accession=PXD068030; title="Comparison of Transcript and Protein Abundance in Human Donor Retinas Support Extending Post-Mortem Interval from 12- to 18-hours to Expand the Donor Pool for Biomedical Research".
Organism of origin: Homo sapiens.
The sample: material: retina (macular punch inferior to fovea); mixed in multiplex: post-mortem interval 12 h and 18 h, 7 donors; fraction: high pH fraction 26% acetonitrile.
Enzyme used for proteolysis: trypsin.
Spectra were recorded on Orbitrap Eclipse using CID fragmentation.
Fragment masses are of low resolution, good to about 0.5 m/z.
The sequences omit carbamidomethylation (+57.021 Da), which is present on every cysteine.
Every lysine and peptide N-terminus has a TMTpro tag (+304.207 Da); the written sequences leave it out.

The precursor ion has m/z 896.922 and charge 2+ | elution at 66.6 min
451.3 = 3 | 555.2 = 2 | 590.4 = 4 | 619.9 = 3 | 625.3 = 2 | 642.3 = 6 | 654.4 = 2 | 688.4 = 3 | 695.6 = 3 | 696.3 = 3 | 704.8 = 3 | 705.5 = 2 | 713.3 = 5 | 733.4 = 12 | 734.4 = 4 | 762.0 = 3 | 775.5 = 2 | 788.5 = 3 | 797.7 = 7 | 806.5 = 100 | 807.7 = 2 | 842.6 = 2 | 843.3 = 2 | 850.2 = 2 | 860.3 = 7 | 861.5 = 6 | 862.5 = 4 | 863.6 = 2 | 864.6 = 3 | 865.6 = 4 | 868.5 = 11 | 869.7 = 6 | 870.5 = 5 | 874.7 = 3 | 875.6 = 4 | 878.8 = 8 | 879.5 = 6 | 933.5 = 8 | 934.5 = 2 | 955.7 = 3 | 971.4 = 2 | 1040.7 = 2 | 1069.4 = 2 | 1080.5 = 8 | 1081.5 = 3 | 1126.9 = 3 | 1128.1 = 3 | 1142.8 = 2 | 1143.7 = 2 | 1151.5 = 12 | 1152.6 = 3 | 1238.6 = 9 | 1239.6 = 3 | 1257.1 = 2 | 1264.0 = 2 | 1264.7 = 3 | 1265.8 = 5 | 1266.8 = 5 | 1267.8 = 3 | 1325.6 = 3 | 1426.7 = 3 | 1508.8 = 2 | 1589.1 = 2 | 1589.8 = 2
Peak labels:
y5: 555.2
y6-NH3: 625.3
y6: 642.3
b3: 688.4
y7-NH3: 696.3
y7: 713.3
b4: 775.5
y8-NH3: 843.3
y8: 860.3
b6: 933.5
b6 13C: 934.5
b7: 1080.5
b7 13C: 1081.5
b8: 1151.5
b8 13C: 1152.6
b9: 1238.6
b9 13C: 1239.6
b10: 1325.6
b11: 1426.7
Assignment: GYYSSAFASSTNAY
Estimated probability: 99%
Modifications: only the fixed ones
Formula: C75[13C]7H114N16[15N]2O27
Cleavages seen: 8 of 13
Species: Homo sapiens
Precursor neutral mass: 1791.829 Da